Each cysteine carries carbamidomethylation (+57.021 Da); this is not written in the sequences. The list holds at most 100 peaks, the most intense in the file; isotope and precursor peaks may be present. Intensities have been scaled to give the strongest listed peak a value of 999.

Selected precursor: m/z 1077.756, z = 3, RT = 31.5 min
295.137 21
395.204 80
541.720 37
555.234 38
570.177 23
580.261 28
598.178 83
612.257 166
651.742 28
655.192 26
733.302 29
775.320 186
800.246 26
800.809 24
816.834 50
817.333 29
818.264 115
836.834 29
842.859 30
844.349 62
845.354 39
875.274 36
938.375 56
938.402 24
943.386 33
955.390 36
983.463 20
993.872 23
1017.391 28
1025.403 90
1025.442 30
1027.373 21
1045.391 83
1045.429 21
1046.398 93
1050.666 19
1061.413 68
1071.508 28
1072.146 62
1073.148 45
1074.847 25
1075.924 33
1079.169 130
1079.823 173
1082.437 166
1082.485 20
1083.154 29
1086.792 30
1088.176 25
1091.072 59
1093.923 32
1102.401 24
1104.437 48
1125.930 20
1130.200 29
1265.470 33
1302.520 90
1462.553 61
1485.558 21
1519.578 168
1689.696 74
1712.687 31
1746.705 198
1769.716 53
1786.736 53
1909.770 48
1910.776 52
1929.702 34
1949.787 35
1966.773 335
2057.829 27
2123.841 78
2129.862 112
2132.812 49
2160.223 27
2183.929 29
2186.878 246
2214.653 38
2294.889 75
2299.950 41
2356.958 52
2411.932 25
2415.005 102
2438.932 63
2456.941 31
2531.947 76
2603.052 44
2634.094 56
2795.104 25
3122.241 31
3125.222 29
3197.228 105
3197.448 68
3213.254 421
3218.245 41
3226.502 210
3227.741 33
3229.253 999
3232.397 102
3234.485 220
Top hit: GYGCCGYGGLGYGYGGLGCGYGSYYGCGYR (prob. 99%)
PTMs: only the fixed ones
Bond coverage: 22 of 29
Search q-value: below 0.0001
Precursor neutral mass: 3230.246 Da
Order not shown by the fragments: G1-C5, G20-Y21, G28-R30
Ions assigned:
395.204 → y3
555.234 → y4
612.257 → y5
775.320 → y6
938.375 → y7
1025.403 → y8
1082.437 → y9
541.720 → y9(2+)
1302.520 → y11
1462.553 → y12
1519.578 → y13
816.834 → y14(2+)
1689.696 → y15
1746.705 → y16
1909.770 → y17
955.390 → y17(2+)
1966.773 → y18
2129.862 → y19
2186.878 → y20
1093.923 → y20(2+)
2299.950 → y21
2356.958 → y22
2634.094 → y25
598.178 → b5
655.192 → b6
818.264 → b7
875.274 → b8
1045.391 → b10
1102.401 → b11
1265.470 → b12
1485.558 → b14
1712.687 → b17
1769.716 → b18
1929.702 → b19
2456.941 → b24
836.834 → y15-17(2+)
1949.787 → y18-17
800.246 → b7-18
1027.373 → b10-18
2438.932 → b24-18
570.177 → a5
1017.391 → a10
817.333 → y14(2+) iso1
1046.398 → b10 iso1
1910.776 → y17 iso1

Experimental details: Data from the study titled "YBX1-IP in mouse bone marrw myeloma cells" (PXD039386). Sample organism: Mus musculus. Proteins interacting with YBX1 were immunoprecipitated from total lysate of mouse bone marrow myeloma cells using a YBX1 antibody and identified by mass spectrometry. Sample conditions: material: bone marrow myeloma cells; treatment: immunoprecipitation with anti-YBX1 antibody; extract: YBX1 immunoprecipitate, in-gel trypsin digest. Proteins were subjected to digestion with trypsin. The spectra come from Q Exactive HF, and fragmentation was by CID.